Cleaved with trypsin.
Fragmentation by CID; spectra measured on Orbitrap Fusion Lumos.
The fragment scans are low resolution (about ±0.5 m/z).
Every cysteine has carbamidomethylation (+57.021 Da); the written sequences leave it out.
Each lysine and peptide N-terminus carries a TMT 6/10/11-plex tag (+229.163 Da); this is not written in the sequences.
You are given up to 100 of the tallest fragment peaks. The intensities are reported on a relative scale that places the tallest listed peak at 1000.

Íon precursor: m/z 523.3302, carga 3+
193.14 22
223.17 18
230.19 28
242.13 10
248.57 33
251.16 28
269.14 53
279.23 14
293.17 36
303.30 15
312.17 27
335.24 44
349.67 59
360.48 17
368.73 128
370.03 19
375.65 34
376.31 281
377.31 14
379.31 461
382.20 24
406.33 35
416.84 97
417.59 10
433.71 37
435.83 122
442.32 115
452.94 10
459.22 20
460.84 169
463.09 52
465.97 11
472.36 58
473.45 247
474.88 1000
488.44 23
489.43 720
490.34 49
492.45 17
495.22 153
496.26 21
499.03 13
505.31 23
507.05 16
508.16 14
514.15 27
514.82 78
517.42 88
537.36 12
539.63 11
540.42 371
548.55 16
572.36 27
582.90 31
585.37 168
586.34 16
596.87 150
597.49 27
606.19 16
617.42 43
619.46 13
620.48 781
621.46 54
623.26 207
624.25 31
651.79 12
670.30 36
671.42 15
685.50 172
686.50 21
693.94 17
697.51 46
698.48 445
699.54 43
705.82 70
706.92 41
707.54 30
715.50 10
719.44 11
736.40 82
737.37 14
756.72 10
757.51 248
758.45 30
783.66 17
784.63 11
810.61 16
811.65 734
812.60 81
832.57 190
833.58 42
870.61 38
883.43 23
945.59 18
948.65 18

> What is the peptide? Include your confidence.
NQLIIHMLK
Probability: 99%

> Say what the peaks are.
y1 at 376.31 | y2 at 489.43 | y3 at 620.48 | y4 at 757.51 | y4(2+) at 379.31 | y5 at 870.61 | y5(2+) at 435.83 | b3 at 585.37 | b4 at 698.48 | b5 at 811.65 | b5(2+) at 406.33 | b6(2+) at 474.88 | b7(2+) at 540.42 | b8(2+) at 596.87 | parent-H2O(3+) at 517.42 | y1+i at 377.31 | y2+i at 490.34 | b3+i at 586.34 | y3+i at 621.46 | b4+i at 699.54 | y4+i at 758.45 | b5+i at 812.60

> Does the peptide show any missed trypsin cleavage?
No, none.

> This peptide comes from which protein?
Palmitoyltransferase ZDHHC13 (ZDHHC13, Q8IUH4), residues 262 to 270.